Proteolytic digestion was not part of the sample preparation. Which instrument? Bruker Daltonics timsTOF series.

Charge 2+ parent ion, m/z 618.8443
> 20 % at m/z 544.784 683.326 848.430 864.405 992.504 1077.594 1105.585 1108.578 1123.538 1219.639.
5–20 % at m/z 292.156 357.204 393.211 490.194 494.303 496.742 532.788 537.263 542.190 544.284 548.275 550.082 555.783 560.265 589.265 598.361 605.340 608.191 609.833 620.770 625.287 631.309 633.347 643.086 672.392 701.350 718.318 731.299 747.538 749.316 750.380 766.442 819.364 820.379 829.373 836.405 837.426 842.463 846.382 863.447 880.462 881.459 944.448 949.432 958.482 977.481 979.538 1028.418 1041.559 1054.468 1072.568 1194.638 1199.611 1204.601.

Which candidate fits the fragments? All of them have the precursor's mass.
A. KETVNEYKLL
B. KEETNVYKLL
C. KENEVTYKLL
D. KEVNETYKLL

KEVNETYKLL (D). The matched b and y ions number 7 for A, 7 for B, 7 for C and 10 for D.

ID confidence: 99%
Peak assignments: b3 357.204 | int TYK 393.211 | b8(2+) 496.742 | b9-H2O(2+) 544.284 | b9-NH3(2+) 544.784 | precursor-H2O(2+) 609.833 | b6-H2O 683.326 | b6 701.350 | y6 766.442 | a7 836.405 | b7-H2O 846.382 | y7-NH3 863.447 | b7 864.405 | y7 880.462 | y8 979.538 | b8 992.504 | a9 1077.594 | b9 1105.585 | y9 1108.578